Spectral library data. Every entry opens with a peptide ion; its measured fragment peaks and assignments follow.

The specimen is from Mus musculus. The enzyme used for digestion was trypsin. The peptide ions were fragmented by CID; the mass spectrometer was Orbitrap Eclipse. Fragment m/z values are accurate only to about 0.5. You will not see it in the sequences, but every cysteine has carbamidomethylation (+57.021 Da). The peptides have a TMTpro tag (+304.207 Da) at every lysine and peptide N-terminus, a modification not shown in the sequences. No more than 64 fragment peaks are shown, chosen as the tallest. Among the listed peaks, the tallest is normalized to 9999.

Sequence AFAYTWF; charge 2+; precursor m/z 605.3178
440.3/9999,
513.9/8261,
522.9/3545,
858.5/3322 (b5+),
327.3/2522,
412.4/2394,
840.5/1237 (b5-H2O+),
352.2/1122 (y2+),
596.3/1075 (p-H2O++),
757.4/982 (b4+),
587.3/781,
299.3/666,
508.9/635,
420.8/482,
335.1/400 (y2-NH3+),
429.7/387,
395.3/352,
214.3/351,
453.1/303 (y3+),
392.3/289,
588.8/274,
451.3/238,
1044.6/238 (b6+),
524.0/228,
227.1/222,
594.4/210 (b3+),
288.1/202,
588.2/176,
859.2/174,
326.7/146,
519.5/133,
492.3/129,
522.1/126,
341.2/126,
282.3/121,
441.8/119,
441.2/117,
500.8/115,
569.8/108,
559.4/108,
422.2/104,
892.6/104,
595.6/103
ID confidence: firm, 98%

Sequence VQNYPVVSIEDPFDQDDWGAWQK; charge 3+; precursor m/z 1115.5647
893.6/9999 (y5+),
809.6/9384 (b4+),
765.5/9027 (y3+),
1548.7/7016 (b11+),
956.4/6869 (y13++),
1005.5/6669 (b6+),
899.5/6171,
1433.7/5024 (b10+),
1434.7/4941 (b10+ 13C),
1291.2/4587,
1384.0/4499 (b21++),
1227.2/4389,
898.8/4379 (y12++),
579.3/3960 (y2+),
1006.6/3664 (b6+ 13C),
1549.8/3479 (b11+ 13C),
957.1/3325,
894.5/3195 (y5+ 13C),
1021.1/3171 (y14++),
1304.5/3017 (b9+),
1170.8/2988 (y17++),
810.5/2929 (b4+ 13C),
836.5/2893 (y4+),
1104.5/2688 (b7+),
1305.7/2666 (b9+ 13C),
1269.3/2372,
1077.9/2186 (y15++),
1226.3/2154 (b18++),
451.2/2075 (y1+),
1268.6/2073 (y19++),
1191.6/1920 (b8+),
562.3/1896 (y2-NH3+),
766.5/1857 (y3+ 13C),
1194.6/1793 (y7+),
1448.2/1793,
1476.5/1743,
646.4/1639 (b3+),
1080.5/1537,
1912.9/1501,
1309.7/1478 (y8+),
1644.6/1463,
1310.7/1421 (y8+ 13C),
1079.6/1335 (y6+),
1797.5/1230,
1792.9/1139 (b13+),
1192.4/1122 (b8+ 13C),
1471.7/1109 (y22++),
1171.6/1088,
1077.3/1062,
1282.8/1059,
1255.5/1049 (b19++),
1078.6/1042,
1449.2/1039,
1076.6/1031,
1438.7/1025 (b22-H2O++),
1290.3/976,
1032.1/973,
580.1/944 (y2+ 13C),
1383.4/882,
890.7/876,
808.5/871,
718.0/866,
552.8/858 (b7++),
587.2/832
ID confidence: firm, 99%

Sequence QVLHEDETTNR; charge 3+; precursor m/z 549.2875
645.5/9999 (b3+),
746.4/7309,
864.4/6669 (y7+),
501.3/6244 (y8++),
391.8/5761 (b4++),
532.5/5161 (b2+),
735.3/5156 (y6+),
456.4/4069 (b5++),
513.9/3850 (b6++),
1001.4/2961 (y8+),
620.2/2575 (y5+ or b8-H2O++),
736.4/2049,
543.4/2036 (p-H2O+++),
537.6/2024,
491.4/1661 (y4+),
943.5/1604,
578.4/1539 (b7++),
433.2/1505 (b1+),
528.3/1426,
377.7/1366,
517.4/1125,
492.4/984,
865.4/965 (y7+ 13C),
533.4/958 (b2+ 13C),
745.6/954,
942.4/917,
727.5/793,
522.7/775,
442.4/754,
846.4/675 (y7-H2O+),
737.3/666,
534.5/662,
267.0/548,
390.2/545 (y3+),
644.4/533,
1002.5/521 (y8+ 13C),
937.5/505,
531.3/484,
718.2/455,
602.4/444,
661.3/419,
628.8/416 (b8++),
737.9/408,
496.0/402,
679.2/389,
670.2/382,
540.2/368,
526.6/352,
847.4/330,
708.6/318,
743.2/317,
621.1/311,
1213.5/307 (y10+),
617.4/306 (a3+),
941.5/302,
504.5/296,
782.4/292 (b4+),
392.4/290,
502.4/269,
1114.5/269 (y9+),
535.2/265,
493.1/255,
483.1/253,
646.9/232
ID confidence: firm, 99%